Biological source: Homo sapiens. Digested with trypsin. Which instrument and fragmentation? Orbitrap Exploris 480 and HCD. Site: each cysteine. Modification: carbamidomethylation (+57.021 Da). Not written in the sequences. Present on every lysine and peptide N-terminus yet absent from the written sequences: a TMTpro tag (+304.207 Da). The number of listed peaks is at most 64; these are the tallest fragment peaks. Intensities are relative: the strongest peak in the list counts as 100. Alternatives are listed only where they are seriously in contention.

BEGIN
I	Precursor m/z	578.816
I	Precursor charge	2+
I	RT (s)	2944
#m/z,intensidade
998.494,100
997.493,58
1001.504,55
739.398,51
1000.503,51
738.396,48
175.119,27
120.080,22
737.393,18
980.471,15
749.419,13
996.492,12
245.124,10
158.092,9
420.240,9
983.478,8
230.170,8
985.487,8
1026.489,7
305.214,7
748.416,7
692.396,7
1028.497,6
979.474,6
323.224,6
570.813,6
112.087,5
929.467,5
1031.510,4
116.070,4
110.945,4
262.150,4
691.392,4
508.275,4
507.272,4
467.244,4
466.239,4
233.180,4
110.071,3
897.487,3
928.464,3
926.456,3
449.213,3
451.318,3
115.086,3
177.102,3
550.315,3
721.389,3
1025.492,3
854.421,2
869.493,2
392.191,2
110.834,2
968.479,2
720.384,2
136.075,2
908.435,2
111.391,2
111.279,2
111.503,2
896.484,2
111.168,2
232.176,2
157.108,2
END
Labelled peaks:
imm(R-NH3): 112.087
imm(F): 120.080
y1-H2O: 157.108
y1-NH3: 158.092
y1: 175.119
y2-NH3: 245.124
y2: 262.150
cleaved tag: 305.214
y3-NH3: 392.191
b1: 420.240
y4-NH3: 449.213
y4: 466.239
b2: 507.272
a3: 550.315
b4: 691.392
y7: 737.393
b5: 748.416
Likeliest peptide: DSAIGFSR
Confidence in the match: 0.99
Modified residues: only the fixed ones
Calculated mass: 1155.6209 Da
Share of listed intensity explained: 20%
Bond coverage: 6 of 7
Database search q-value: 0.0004
Source protein: Lactotransferrin (LTF, P02788)
Neutral mass: 1155.617 Da